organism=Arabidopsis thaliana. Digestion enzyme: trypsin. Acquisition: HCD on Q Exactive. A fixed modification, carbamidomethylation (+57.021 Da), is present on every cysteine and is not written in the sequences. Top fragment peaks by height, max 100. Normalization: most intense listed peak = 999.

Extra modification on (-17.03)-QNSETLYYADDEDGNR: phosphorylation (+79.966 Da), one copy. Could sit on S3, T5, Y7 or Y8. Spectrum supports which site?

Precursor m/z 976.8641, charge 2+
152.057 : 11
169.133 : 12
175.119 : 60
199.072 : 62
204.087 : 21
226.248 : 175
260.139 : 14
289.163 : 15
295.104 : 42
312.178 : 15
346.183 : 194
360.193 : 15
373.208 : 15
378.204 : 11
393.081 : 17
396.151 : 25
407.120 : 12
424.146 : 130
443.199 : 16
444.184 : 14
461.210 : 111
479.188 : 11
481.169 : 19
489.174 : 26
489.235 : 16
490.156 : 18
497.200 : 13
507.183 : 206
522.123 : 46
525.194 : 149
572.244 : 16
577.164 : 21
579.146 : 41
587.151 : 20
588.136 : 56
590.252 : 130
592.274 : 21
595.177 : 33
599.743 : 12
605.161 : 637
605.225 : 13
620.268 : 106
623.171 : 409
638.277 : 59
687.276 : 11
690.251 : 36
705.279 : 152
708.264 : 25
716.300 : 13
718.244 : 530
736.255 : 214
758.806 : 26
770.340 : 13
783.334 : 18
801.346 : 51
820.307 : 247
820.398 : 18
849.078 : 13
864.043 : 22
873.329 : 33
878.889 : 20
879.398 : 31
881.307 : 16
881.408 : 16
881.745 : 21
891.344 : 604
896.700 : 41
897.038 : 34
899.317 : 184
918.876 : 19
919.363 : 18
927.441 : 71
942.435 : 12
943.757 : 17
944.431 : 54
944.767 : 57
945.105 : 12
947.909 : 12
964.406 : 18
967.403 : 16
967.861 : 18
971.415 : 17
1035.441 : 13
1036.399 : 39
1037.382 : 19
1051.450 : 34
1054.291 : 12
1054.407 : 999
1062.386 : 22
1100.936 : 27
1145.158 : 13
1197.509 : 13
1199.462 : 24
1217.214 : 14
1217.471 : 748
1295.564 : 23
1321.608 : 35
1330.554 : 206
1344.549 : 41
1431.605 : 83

When tested against b3+ at 393.081, b4+ at 522.123 and y12+ at 1431.605, the placement at S3 holds and the placement at T5 does not. Modification at S3 explains b5+ at 623.171, b6+ at 736.255 and y10+ at 1217.471; modification at Y7 does not. The ion evidence from b5+ at 623.171, y9+ at 1054.407 and y10+ at 1217.471 matches a modified S3 and not a modification on Y8. The location is S3: (-17.03)-QNS(+79.97)ETLYYADDEDGNR.

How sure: very strong
Labelled peaks: 175.12 y1+ | 289.16 y2+ | 295.10 b3-H3PO4+ | 346.18 y3+ | 360.19 internal-TLY-H2O | 378.20 internal-TLY | 393.08 b3+ | 424.15 b4-H3PO4+ | 443.20 y4-H2O+ | 444.18 y4-NH3+ | 461.21 y4+ | 522.12 b4+ | 525.19 b5-H3PO4+ | 572.24 y5-H2O+ | 590.25 y5+ | 595.18 a5+ | 605.16 b5-H2O+ | 623.17 b5+ | 638.28 b6-H3PO4+ | 687.28 y6-H2O+ | 705.28 y6+ | 708.26 a6+ | 716.30 y12++ | 718.24 b6-H2O+ | 736.26 b6+ | 801.35 b7-H3PO4+ | 820.31 y7+ | 873.33 y8-H2O+ | 881.31 b7-H2O+ | 891.34 y8+ | 899.32 b7+ | 964.41 b8-H3PO4+ | 967.86 precursor-H2O++ | 1035.44 b9-H3PO4+ | 1036.40 y9-H2O+ | 1037.38 y9-NH3+ | 1054.41 y9+ | 1062.39 b8+ | 1199.46 y10-H2O+ | 1217.47 y10+ | 1330.55 y11+ | 1431.61 y12+